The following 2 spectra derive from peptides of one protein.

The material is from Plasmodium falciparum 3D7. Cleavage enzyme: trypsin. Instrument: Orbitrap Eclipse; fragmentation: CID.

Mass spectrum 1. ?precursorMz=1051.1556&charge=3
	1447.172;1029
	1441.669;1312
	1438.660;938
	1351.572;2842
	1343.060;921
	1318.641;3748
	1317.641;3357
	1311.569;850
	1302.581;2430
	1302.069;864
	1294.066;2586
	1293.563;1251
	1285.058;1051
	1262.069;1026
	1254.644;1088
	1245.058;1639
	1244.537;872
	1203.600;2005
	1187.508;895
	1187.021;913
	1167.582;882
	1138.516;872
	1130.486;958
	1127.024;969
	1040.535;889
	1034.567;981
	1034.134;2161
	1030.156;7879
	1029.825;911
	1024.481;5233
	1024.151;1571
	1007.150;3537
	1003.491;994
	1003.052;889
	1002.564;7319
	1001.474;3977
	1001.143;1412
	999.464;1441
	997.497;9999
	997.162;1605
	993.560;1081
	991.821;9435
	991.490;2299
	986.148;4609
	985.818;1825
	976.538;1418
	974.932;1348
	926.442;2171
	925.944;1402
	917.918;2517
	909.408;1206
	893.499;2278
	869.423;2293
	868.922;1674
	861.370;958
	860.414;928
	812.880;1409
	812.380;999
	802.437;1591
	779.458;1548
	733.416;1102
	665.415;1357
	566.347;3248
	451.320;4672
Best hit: (tmtpro)-NLSNS(ph)NNHNNNNINYM(ox)NNVDK(tmtpro)
Posterior probability: 0.90
Other contenders: (tmtpro)-NLS(ph)NSNNHNNNNINYM(ox)NNVDK(tmtpro) (0.05)
The doubt is over which residue is modified.
Fragment assignments (first sequence): 451.32: y1, 1318.64: y8 iso1, 1317.64: y8, 566.35: y2, 1294.07: b19^2+ iso1, 917.92: b13^2+, 869.42: b13-H3PO4^2+ iso1, 893.50: y5, 926.44: b14-H3PO4^2+ iso1, 1203.60: y7, 868.92: b13-H3PO4^2+, 802.44: b5-H3PO4, 779.46: y4, 976.54: y6-CH4SO, 812.88: b12-H3PO4^2+ iso1, 925.94: b14-H3PO4^2+, 665.42: y3, 974.93: b14^2+, 1293.56: b19^2+, 733.42: b4, 812.38: b12-H3PO4^2+, 861.37: b12^2+, 1029.83: precursor-CH4SO^3+, 1040.54: y6, 1167.58: b8-H3PO4

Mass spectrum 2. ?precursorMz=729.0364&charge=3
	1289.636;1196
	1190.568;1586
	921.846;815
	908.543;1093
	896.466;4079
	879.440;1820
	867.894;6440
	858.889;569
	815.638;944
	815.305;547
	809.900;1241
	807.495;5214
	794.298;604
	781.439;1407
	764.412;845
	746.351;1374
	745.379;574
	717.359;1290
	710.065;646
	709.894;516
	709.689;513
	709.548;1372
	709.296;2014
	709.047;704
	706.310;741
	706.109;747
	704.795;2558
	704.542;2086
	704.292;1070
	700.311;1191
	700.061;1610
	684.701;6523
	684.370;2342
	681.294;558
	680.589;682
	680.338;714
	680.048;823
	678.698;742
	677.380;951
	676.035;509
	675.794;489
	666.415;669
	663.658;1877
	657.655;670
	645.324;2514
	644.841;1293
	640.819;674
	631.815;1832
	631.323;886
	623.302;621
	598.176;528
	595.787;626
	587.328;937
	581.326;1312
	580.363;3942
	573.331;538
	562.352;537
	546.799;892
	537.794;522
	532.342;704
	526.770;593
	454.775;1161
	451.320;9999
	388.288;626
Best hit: (tmtpro)-EFIITS(ph)DVDSNEK(tmtpro)
Posterior probability: 0.98
Fragment assignments: 451.32: y1, 807.50: b4, 896.47: y5, 580.36: y2, 879.44: y5-NH3, 1190.57: b7, 781.44: y4, 746.35: y10^2+, 581.33: b2, 1289.64: b8, 908.54: b5, 677.38: y3-NH3, 764.41: y4-NH3, 640.82: y9-H3PO4^2+, 666.42: a3, 681.29: y9-NH3^2+, 562.35: y2-H2O

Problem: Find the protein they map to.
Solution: Uncharacterized protein (PF3D7_1014900, Q8IJP6).